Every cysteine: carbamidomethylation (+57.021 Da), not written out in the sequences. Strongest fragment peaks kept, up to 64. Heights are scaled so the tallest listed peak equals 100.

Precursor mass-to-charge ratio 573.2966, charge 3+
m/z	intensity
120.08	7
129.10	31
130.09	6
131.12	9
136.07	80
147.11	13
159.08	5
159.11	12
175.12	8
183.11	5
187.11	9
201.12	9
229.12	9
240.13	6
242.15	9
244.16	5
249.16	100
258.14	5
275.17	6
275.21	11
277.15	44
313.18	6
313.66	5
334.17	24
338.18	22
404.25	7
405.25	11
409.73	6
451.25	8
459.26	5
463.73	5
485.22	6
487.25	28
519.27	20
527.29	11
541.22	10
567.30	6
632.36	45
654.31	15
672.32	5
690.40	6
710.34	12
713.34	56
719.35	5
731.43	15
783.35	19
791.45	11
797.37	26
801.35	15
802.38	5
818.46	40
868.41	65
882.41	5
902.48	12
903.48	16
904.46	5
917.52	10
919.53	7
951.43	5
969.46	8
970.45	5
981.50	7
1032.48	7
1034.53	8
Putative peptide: EDGKEIEVSVLDEKK (90%)
PTMs: none
Chemical formula: C73H124N18O29
Calculated monoisotopic mass: 1716.8782 Da
Mass error: -5.9 ppm
Explained intensity: 35%
Backbone bonds with an ion: 9 of 14
Species: Caenorhabditis elegans
Neutral mass: 1716.868 Da
Order not fixed by the main ion series: E1-I6
Annotation:
mz,ion
713.34,b13-H2O^2
632.36,y5
818.46,y7
129.10,y1-H2O
519.27,y4
783.35,b7-H2O
654.31,b6-H2O
801.35,b7
731.43,y6
147.11,y1
275.21,y2
917.52,y8
541.22,b5-H2O
969.46,b9-H2O
404.25,y3
567.30,parent-H2O^3
409.73,y7^2
130.09,y1-NH3
485.22,b9-H2O^2
672.32,b6
459.26,y8^2
882.41,b8-H2O

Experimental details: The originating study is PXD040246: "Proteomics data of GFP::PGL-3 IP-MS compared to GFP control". The sample was prepared from Caenorhabditis elegans. The sample: material: embryos; treatment: heat stress (26 °C); extract: GFP-Trap immunoprecipitation. Digestion was done with trypsin. Precursors were fragmented using HCD; instrument: Orbitrap Exploris 480.